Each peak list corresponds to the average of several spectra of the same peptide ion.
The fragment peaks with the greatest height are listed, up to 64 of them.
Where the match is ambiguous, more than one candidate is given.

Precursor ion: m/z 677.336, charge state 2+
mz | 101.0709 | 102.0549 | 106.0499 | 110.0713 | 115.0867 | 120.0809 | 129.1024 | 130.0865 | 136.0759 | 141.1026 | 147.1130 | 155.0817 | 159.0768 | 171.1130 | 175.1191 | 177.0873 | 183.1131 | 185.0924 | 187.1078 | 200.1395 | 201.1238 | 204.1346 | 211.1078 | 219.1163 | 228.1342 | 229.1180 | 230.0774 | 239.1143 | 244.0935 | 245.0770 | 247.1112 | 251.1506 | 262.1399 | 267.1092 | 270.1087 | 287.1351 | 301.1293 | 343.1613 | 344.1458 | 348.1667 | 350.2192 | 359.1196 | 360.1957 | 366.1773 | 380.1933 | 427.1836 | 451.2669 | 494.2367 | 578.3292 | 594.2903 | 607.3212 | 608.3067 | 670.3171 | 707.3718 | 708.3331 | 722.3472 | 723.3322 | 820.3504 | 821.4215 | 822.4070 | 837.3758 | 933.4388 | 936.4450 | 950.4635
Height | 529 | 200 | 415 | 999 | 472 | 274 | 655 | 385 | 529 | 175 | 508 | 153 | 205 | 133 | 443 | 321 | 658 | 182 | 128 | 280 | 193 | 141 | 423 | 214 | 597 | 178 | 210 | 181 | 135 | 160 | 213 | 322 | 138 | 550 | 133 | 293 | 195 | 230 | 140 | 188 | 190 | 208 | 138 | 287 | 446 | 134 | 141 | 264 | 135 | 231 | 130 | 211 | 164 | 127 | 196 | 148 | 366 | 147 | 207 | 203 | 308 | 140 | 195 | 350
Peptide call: LNN(deam)EVLHEVQAS
Probability correct: 85%
Competing matches: LN(deam)NEVLHEVQAS, probability 10%
These differ only in where the modification sits.
Explained intensity: 40% | Organism: Escherichia coli | Order not shown by the fragments: L1-N2, E4-L6, V9-Q10
Explained peaks, assuming the first:
Imm-H 110.0713
b2 228.1342
Imm-Q 101.0709
internal-LHE 380.1933
b2-NH3 211.1078
y1 106.0499
b8 950.4635
y2 177.0873
y3-H2O 287.1351
internal-HEV 366.1773
a2 200.1395
internal-HEVQ 494.2367
b3 343.1613
internal-NN(deam)E 359.1196
b7 821.4215
y2-H2O 159.0768
Imm-E 102.0549
internal-VLH 350.2192
internal-HEV-H2O 348.1667
y6 670.3171
internal-N(deam)EV 344.1458
b8-NH3 933.4388

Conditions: The sample analysed here came from Escherichia coli. Precursor fragmentation: HCD.